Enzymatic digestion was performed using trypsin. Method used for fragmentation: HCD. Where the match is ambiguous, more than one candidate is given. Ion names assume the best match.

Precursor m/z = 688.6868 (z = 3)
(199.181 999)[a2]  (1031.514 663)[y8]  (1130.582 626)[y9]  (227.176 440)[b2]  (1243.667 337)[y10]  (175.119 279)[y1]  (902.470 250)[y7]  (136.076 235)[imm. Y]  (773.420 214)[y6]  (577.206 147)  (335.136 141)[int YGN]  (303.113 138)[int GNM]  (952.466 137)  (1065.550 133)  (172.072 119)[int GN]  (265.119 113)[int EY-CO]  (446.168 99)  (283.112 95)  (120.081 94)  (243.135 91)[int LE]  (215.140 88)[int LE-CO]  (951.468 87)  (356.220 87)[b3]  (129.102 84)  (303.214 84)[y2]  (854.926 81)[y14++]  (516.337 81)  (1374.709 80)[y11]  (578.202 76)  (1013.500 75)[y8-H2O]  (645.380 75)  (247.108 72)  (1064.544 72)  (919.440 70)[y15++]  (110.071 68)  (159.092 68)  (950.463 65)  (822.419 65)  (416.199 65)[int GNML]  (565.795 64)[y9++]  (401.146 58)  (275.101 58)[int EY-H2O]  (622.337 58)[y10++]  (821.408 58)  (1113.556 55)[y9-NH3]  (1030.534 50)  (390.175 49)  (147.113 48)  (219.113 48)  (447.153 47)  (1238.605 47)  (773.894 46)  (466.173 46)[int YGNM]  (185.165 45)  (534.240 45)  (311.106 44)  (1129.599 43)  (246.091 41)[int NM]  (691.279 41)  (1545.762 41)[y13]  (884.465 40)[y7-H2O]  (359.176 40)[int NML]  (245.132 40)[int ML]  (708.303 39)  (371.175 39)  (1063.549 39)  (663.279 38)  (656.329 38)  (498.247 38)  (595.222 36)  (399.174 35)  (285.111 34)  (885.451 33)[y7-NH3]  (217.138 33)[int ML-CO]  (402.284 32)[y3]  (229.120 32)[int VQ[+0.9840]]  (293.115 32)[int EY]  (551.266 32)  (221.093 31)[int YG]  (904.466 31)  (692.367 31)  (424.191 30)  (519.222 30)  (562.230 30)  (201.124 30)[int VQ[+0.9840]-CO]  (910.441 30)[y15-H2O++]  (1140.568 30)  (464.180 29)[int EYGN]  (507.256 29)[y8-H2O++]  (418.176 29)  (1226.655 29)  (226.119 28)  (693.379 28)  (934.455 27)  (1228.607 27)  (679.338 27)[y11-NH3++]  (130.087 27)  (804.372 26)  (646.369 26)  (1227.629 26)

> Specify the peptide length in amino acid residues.
Number of residues: 17.

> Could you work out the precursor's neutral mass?
(m/z − 1.00728) × 3 = 2063.039 Da.

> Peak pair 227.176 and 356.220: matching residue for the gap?
The residue mass of glutamate (E) is 129.043, which matches the gap of 129.044.

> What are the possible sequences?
{"LLEYGNMLVQ[+0.9840]EQENVKR": "99%"}

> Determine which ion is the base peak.
m/z 199.181 is assigned as a2, that is, the first 2 residues (LL), charge 1+, minus CO.

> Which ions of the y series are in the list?
y1, y2, y3, y6, y7, y8, y9, y10, y11, y13, y14 and y15.